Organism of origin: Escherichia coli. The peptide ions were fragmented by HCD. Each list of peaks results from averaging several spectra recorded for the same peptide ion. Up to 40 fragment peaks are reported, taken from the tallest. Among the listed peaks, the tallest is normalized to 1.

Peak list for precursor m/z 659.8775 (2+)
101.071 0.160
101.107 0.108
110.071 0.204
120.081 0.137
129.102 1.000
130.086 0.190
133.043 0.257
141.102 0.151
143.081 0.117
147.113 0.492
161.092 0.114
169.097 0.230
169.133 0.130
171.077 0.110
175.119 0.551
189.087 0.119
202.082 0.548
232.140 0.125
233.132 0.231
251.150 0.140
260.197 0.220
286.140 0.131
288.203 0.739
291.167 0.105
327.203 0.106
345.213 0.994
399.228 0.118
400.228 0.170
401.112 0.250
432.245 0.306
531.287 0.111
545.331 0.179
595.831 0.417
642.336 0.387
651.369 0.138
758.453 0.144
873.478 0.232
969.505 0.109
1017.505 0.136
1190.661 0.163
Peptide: KGFIDVEQVRK [0.90]
PTMs: none
Chemical formula: C59H99N17O17
Calculated monoisotopic mass: 1317.7405 Da
Species: Escherichia coli
Ions assigned: y1 at 147.11 | y6 at 758.45 | y7 at 873.48 | y10 at 1190.66 | y10++ at 595.83 | y1-H2O at 129.10 | y1-NH3 at 130.09 | b2-NH3 at 169.10 | a1 at 101.11 | parent-NH3++ at 651.37 | imm. Q at 101.07 | imm. F at 120.08